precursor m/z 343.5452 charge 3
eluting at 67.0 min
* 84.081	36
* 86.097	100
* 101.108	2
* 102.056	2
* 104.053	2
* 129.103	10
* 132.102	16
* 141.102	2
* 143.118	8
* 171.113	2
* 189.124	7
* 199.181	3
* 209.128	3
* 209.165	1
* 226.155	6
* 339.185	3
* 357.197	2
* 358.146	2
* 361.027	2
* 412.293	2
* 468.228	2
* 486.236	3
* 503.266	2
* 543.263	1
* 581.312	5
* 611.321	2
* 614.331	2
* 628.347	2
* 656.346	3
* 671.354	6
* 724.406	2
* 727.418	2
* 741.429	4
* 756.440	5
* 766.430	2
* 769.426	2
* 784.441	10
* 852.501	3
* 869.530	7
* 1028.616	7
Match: KPMEKLLGL, probability 99%
Modifications: none
Elemental formula: C47H85N11O12S
Precursor error: +3.7 ppm
Backbone bonds with an ion: 7 of 8
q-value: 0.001
Species: Homo sapiens
Observed mass: 1027.614 Da
Residues the ladder does not order: K1-P2
Fragment ions: Imm-K-NH3 84.081 | Imm-L/I 86.097 | a1 101.108 | Imm-E 102.056 | Imm-M 104.053 | y1 132.102 | y2-H2O 171.113 | y2 189.124 | b2-NH3 209.128 | b2 226.155 | b3-H2O 339.185 | b3 357.197 | internal PME 358.146 | internal KLLG 412.293 | b4-H2O 468.228 | b4 486.236 | b5 614.331 | b6 727.418 | precursor 1028.616

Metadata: Organism: Homo sapiens. Which protease was used? None; the peptides were measured undigested. Mass spectrometer used: orbitrap.